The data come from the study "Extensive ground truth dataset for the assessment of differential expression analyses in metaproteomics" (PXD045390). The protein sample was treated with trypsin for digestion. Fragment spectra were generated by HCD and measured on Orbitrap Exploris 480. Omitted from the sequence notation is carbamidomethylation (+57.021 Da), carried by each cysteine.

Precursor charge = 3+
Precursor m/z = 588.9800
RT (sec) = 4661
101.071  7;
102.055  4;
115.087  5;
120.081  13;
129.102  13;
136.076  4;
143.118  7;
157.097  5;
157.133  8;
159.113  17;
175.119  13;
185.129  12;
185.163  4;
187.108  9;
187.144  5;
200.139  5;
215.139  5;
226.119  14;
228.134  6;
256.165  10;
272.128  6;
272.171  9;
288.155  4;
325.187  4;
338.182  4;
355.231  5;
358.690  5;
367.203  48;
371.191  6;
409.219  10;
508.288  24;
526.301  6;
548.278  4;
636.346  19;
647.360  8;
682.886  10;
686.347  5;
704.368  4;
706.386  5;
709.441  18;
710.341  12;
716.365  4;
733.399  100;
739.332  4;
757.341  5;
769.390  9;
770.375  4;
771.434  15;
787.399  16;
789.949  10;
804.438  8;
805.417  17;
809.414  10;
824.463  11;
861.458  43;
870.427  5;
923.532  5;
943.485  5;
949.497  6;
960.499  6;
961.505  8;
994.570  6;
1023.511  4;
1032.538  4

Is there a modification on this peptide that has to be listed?
Modifications to report: none.

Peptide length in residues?
16 residues.

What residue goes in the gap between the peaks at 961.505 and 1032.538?
Peak-to-peak difference 71.033; matches alanine (A), residue mass 71.037.

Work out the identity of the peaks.
| m/z | ion |
|---|---|
| 101.071 | imm Q |
| 102.055 | a1 |
| 120.081 | imm F |
| 129.102 | int(VG-CO) |
| 136.076 | imm Y |
| 157.097 | int(VG) |
| 175.119 | y1 |
| 200.139 | int(QV-CO) |
| 226.119 | int(PQ) |
| 228.134 | int(QV) |
| 325.187 | int(PQV) |
| 338.182 | y2 |
| 358.690 | y6-NH3++ |
| 367.203 | y6++ |
| 409.219 | y3 |
| 508.288 | y4 |
| 636.346 | y5 |
| 686.347 | b6-H2O |
| 704.368 | b6 |
| 733.399 | y6 |
| 787.399 | b7-H2O |
| 804.438 | y7 |
| 861.458 | y8 |
| 943.485 | b9-H2O |
| 961.505 | b9 |
| 1032.538 | b10 |

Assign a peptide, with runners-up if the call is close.
EFKVEATVGAPQVAYR
Confidence: very strong
Looks chimeric with: ALAVDPQPVLR, charge 2, m/z 589.85; its peaks: b2 185.129, b3 256.165, y7 824.463, y8 923.532, y9 994.570